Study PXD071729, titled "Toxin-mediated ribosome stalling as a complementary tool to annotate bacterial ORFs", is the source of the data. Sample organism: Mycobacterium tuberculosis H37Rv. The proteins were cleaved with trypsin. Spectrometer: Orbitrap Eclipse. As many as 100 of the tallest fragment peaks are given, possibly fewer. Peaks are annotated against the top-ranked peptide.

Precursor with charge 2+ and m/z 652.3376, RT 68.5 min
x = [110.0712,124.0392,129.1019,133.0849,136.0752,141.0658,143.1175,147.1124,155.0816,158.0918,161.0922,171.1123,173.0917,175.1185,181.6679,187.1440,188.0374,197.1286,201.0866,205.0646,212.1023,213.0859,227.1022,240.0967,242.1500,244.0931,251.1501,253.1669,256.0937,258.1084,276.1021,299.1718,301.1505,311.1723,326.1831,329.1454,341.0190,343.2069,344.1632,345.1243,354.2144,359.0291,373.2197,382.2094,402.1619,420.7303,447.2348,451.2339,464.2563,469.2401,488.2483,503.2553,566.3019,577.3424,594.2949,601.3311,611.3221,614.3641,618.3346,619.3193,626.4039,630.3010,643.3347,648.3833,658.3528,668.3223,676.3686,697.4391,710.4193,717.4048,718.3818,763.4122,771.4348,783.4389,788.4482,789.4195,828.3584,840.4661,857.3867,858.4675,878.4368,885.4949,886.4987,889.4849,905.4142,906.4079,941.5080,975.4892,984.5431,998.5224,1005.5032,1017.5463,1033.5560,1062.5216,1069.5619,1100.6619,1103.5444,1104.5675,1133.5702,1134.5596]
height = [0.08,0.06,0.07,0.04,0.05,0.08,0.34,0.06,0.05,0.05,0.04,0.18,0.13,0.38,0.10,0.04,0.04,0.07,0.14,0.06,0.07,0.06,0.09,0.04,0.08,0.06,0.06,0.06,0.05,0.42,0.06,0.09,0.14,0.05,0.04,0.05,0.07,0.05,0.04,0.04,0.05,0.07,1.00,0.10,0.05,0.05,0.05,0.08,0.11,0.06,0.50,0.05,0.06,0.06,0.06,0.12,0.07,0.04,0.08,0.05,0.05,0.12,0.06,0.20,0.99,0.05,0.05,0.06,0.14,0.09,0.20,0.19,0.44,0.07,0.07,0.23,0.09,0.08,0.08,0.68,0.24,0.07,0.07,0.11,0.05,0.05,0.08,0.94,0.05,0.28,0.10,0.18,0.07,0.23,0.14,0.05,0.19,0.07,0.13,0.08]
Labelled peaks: 143.12 [a2], 158.09 [y1-NH3], 171.11 [b2], 175.12 [y1], 205.06 [int GM(ox)], 213.09 [int DP], 242.15 [b3], 276.10 [int AGM(ox)], 299.17 [b4], 373.22 [y3], 382.21 [b5-CH4SO], 420.73 [y8-H2O^2], 469.24 [b6-CH4SO], 488.25 [y4], 503.26 [y9^2], 601.33 [y5], 643.33 [precursor-H2O^2], 658.35 [y6], 771.43 [y7], 858.47 [y8], 941.51 [y9-CH4SO], 998.52 [y10-CH4SO], 1005.50 [y9], 1062.52 [y10], 1069.56 [y11-CH4SO], 1133.57 [y11]
Interpretation: GLAGM(ox)SLGLDPTR
Probability correct: 99%
Molecular formula: C54H94N16O19S; Error: +0.4 ppm; Backbone bonds with an ion: 10 of 12; Protein match: Iron-sulfur cluster carrier protein (mrp, P9WJN7); Stretches of unproven order: G1-L2, P11-T12